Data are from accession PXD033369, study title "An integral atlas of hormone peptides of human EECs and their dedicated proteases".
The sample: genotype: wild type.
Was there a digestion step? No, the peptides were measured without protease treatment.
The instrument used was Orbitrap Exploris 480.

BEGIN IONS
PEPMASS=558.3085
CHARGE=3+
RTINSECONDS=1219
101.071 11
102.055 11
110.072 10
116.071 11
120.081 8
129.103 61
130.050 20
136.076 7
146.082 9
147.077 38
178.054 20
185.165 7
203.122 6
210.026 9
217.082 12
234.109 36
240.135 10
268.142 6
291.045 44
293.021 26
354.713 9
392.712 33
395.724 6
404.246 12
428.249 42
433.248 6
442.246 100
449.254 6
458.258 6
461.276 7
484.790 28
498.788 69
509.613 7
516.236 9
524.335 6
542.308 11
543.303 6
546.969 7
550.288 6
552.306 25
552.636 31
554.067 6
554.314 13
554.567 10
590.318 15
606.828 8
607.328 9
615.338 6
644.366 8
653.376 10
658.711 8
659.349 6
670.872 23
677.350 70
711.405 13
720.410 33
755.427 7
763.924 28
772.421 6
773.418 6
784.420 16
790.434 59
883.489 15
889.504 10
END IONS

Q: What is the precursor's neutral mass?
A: 1671.904 Da [(m/z − 1.00728) × 3].

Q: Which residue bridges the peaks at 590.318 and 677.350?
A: The gap equals 87.032 and corresponds to serine (S), which has a residue mass of 87.032.

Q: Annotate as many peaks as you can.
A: 147.077 = y1 +Q, 234.109 = y2 +S, 461.276 = y4 +KV, 590.318 = y5 +E, 677.350 = y6 +S, 790.434 = y7 +L, 395.724 = y7(2+), 889.504 = y8 +V, 268.142 = b2 +(pyro)-QR, 524.335 = b4 +KK, 653.376 = b5 +E, 784.420 = b6 +M, 392.712 = b6(2+), 883.489 = b7 +V, 442.246 = b7(2+), 498.788 = b8(2+) +L, 542.308 = b9(2+) +S, 606.828 = b10(2+) +E, 670.872 = b11(2+) +K, 720.410 = b12(2+) +V, 763.924 = b13(2+) +S, 130.050 = y1-17, 217.082 = y2-17, 659.349 = y6-18, 772.421 = y7-18, 773.418 = y7-17, 433.248 = b7-18(2+), 711.405 = b12-18(2+), 552.306 = p-18(3+), 552.636 = p-17(3+), 101.071 = imm(Q), 102.055 = imm(E), 607.328 = b10(2+) 13C

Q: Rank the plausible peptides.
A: {"(pyro)-QRKKEMVLSEKVSQ": "99%"}

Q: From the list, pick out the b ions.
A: b2, b4, b5, b6, b7, b8, b9, b10, b11, b12 and b13.

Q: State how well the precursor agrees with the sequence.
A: The calculated m/z equals 558.3065; accordingly, the error equals +3.5 ppm.